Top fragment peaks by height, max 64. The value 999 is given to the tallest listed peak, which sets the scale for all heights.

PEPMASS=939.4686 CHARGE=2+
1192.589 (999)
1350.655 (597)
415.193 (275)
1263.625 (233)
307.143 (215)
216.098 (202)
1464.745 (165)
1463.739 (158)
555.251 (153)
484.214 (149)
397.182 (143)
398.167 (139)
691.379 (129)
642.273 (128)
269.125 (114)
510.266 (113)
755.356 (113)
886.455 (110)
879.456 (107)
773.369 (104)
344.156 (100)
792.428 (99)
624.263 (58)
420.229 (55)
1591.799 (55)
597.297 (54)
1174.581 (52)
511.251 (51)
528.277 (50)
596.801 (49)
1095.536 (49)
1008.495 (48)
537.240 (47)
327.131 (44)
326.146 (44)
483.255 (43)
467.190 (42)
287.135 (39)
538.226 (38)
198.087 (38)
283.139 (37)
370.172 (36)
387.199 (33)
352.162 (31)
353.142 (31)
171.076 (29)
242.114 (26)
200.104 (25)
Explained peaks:
y2	307.143
y3	420.229
y6	691.379
y7	792.428
y8	879.456
y9	1008.495
y10	1095.536
y11	1192.589
y11 2+	596.801
y12	1263.625
y13	1350.655
y14	1463.739
y16	1591.799
b2	216.098
b3	287.135
b4	344.156
b5	415.193
b6	528.277
y11-H2O	1174.581
b2-H2O	198.087
b3-H2O	269.125
b4-H2O	326.146
b4-NH3	327.131
b5-H2O	397.182
b5-NH3	398.167
b6-H2O	510.266
b6-NH3	511.251
b7-H2O	597.297
a5	387.199
int AGA	200.104
y14 iso1	1464.745
Sequence: NTAGAISAPSESTGTIIC[+57.0215]K
Confidence: very high
Modifications: carbamidomethylation on C18
Calculated monoisotopic mass: 1876.9200 Da
Error: +1.4 ppm
Share of listed intensity explained: 79%
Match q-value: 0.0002
Source protein: Titin (Ttn, A2ASS6)
Organism: Mus musculus
Stretches of unproven order: N1-T2, G14-I16, C18-K19

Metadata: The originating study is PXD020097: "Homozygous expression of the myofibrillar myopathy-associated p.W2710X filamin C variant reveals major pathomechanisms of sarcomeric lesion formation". The sample analysed here came from Mus musculus. Conditions of this sample: material: soleus muscle fiber sarcoplasm, laser-microdissected; extract: tryptic digest. The peptides come from proteins digested with trypsin. The spectra were recorded on Q Exactive.